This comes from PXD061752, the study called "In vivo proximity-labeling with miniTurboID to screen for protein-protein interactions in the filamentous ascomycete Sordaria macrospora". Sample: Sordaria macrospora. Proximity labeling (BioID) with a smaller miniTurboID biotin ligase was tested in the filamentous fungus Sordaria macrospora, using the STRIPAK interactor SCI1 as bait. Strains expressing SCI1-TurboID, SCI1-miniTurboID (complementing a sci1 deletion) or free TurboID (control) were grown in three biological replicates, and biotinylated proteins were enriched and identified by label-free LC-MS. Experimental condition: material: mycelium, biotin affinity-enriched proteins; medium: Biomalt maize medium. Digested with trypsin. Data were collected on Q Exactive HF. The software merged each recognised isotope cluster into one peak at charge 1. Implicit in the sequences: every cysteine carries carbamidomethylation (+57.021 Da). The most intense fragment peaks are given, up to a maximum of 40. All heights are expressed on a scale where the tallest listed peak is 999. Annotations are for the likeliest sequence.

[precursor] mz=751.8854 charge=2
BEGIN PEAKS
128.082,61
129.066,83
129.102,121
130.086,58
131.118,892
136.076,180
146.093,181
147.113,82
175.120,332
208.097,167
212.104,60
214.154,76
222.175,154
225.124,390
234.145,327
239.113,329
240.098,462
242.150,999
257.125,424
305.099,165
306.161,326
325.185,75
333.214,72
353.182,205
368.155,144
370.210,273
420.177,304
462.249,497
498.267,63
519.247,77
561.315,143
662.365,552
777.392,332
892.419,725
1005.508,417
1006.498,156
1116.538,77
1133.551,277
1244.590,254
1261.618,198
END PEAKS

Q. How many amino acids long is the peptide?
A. 13 amino acid residues.

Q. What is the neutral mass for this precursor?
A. A neutral mass of 1501.756 Da follows from (m/z − 1.00728) × 2.

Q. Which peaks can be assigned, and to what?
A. 175.120 is y1 +R | 306.161 is y2 +M | 462.249 is y4 +GV | 561.315 is y5 +V | 662.365 is y6 +T | 777.392 is y7 +D | 892.419 is y8 +D | 1005.508 is y9 +I | 1133.551 is y10 +Q | 1261.618 is y11 +Q | 242.150 is b2 +LQ | 370.210 is b3 +Q | 498.267 is b4 +Q | 1116.538 is y10-NH3 | 1244.590 is y11-NH3 | 225.124 is b2-NH3 | 353.182 is b3-NH3 | 214.154 is a2 | 257.125 is QQ internal

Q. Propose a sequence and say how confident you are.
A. LQQQIDDTVGVMR
Est. probability: 0.99

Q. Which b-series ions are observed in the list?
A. b2, b3 and b4.

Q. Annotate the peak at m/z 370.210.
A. That peak, m/z 370.210, is b3: the first 3 residues (LQQ), charge 1+.

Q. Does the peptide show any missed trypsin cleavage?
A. No.

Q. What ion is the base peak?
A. Ion b2 is the peak at m/z 242.150: the first 2 residues (LQ), charge 1+.